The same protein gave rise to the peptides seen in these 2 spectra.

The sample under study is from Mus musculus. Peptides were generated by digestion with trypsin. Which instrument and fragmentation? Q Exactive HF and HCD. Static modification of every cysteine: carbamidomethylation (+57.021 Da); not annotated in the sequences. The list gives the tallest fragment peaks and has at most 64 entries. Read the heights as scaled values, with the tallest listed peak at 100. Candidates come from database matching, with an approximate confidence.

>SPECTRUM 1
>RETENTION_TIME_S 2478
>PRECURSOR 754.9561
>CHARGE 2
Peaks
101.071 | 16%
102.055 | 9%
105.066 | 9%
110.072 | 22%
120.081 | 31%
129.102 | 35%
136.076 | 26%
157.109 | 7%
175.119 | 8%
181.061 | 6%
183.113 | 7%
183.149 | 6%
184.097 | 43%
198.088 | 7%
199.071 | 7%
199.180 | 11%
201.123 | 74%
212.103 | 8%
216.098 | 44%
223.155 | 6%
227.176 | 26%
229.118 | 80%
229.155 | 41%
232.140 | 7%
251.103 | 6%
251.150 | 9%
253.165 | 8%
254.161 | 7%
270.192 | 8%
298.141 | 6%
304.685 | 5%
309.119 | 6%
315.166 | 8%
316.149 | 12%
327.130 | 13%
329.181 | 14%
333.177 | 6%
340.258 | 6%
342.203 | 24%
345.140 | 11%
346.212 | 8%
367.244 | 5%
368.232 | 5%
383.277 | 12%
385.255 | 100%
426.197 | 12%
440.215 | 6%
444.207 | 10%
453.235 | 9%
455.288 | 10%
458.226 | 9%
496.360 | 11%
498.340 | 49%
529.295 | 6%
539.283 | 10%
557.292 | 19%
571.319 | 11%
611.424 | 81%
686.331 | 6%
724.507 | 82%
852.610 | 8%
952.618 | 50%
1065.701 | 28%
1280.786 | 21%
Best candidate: VESQLK[Succinyl]ILIRPL
ID confidence: probable, 90%
Other possibilities: none
Fragment assignments: y2 (229.155) | y3 (385.255) | y4 (498.340) | y5 (611.424) | y6 (724.507) | y7 (952.618) | y8 (1065.701) | y10 (1280.786) | b2 (229.118) | b3 (316.149) | b4 (444.207) | b5 (557.292) | y3-H2O (367.244) | y3-NH3 (368.232) | b3-H2O (298.141) | b4-H2O (426.197) | b5-H2O (539.283) | a2 (201.123) | a5 (529.295) | internal-SQ-H2O (198.088) | internal-IL-CO (199.180) | internal-SQ (216.098) | internal-IL (227.176) | internal-RP (254.161) | internal-IR (270.192) | internal-ESQ-H2O (327.130) | internal-SQL (329.181) | internal-ILI (340.258) | internal-LK[Succinyl] (342.203) | internal-ESQ (345.140) | internal-LIR (383.277) | internal-LK[Succinyl]I (455.288) | internal-ESQL (458.226) | internal-ILIR (496.360) | imm(Q) (101.071) | imm(E) (102.055)

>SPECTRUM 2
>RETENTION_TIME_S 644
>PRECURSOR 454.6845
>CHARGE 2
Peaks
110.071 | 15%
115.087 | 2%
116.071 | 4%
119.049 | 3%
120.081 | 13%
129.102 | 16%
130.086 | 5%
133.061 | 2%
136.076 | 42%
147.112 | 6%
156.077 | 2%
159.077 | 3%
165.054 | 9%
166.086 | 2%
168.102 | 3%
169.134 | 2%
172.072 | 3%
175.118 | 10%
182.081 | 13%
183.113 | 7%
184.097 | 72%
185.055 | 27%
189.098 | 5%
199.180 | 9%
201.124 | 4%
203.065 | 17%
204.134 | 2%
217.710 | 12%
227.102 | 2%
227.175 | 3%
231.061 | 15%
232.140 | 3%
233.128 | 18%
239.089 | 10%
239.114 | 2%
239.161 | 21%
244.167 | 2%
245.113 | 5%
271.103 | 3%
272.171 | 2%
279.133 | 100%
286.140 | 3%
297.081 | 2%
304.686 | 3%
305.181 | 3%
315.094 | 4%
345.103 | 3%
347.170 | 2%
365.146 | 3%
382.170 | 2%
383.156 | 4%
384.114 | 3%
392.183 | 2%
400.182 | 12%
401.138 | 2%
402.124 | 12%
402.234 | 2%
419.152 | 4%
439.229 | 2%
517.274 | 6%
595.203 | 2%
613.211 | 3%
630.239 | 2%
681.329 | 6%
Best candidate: DDNGK[Succinyl]PY
ID confidence: probable, 90%
Other possibilities: none
Fragment assignments: y1 (182.081) | y2 (279.133) | b2 (231.061) | b3 (345.103) | b4 (402.124) | b5 (630.239) | b4-H2O (384.114) | b5-NH3 (613.211) | a2 (203.065) | internal-NGK[Succinyl] (400.182) | imm(Y) (136.076)

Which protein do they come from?
Aspartate aminotransferase, mitochondrial (Got2, P05202).

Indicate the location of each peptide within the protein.
DDNGKPY (69-75), VESQLKILIRPL (304-315).

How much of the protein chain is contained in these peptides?
Covered: 19 of 430 residues = 4%.